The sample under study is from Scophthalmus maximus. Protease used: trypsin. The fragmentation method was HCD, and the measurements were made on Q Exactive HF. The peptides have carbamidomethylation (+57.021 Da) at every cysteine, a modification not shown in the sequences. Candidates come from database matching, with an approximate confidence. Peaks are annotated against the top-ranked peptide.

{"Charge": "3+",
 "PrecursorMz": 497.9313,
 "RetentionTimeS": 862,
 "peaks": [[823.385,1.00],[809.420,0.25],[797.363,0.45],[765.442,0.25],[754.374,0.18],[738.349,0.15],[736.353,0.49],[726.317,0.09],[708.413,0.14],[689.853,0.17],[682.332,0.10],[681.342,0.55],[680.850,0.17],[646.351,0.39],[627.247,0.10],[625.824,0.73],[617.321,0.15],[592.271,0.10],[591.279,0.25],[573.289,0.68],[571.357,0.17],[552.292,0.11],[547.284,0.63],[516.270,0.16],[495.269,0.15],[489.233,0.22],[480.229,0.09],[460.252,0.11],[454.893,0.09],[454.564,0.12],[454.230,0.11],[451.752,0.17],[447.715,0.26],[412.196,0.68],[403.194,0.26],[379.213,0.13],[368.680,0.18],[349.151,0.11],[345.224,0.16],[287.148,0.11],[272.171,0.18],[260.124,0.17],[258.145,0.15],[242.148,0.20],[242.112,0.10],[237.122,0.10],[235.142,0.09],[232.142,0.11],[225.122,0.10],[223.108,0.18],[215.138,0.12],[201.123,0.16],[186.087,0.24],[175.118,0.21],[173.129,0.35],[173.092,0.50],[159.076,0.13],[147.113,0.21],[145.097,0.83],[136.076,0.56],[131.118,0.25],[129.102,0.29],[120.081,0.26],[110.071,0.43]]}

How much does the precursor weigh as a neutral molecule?
1490.772 Da, which is the difference m/z − 1.00728 multiplied by 3.

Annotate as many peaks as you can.
110.071 = immonium H, 120.081 = immonium F, 175.118 = y1, 225.122 = b2-NH3, 242.148 = b2, 272.171 = y2, 349.151 = FNS internal, 451.752 = y8(2+), 495.269 = y9(2+), 552.292 = y10(2+), 571.357 = y5, 617.321 = y11-NH3(2+), 625.824 = y11(2+), 680.850 = y12-H2O(2+), 681.342 = y12-NH3(2+), 689.853 = y12(2+), 708.413 = y6, 765.442 = y7

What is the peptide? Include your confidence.
IQFNSHGHSVLPR 99%

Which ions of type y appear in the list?
y1, y2, y5, y6, y7, y8, y9, y10, y11 and y12.

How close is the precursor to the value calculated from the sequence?
From the calculated m/z, 497.9320, an error of -1.5 ppm follows.